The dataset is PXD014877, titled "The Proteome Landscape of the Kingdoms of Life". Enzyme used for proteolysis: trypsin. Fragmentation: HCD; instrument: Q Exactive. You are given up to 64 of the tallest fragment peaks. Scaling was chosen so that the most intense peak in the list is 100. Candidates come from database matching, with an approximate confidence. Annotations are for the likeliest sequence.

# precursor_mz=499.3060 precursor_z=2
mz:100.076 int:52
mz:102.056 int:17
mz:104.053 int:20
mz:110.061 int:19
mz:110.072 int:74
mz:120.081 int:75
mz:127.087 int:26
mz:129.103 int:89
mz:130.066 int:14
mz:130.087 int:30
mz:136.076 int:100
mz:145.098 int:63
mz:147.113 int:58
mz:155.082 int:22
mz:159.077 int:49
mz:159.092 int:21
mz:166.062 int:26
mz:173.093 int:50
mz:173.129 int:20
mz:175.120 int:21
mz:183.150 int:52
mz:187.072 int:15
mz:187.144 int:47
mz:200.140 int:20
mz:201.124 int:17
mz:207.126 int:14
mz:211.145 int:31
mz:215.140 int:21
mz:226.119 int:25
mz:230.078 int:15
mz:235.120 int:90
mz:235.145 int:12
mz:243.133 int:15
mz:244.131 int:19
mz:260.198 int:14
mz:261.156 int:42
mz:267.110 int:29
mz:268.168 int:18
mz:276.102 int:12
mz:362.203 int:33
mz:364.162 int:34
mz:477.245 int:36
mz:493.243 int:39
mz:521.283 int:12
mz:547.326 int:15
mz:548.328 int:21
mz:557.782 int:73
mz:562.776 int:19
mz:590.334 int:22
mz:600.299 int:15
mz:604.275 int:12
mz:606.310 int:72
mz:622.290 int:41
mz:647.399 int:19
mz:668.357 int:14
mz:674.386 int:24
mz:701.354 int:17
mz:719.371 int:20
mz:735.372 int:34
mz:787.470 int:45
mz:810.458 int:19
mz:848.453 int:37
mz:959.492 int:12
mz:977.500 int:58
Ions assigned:
y1 175.120
y6 674.386
y7 787.470
b2 211.145
a2 183.150
imm(E) 102.056
Peptide candidates: {"PIITVEGLR": "tentative", "IPLVSAGVNK": "speculative"}
Observed mass: 996.597 Da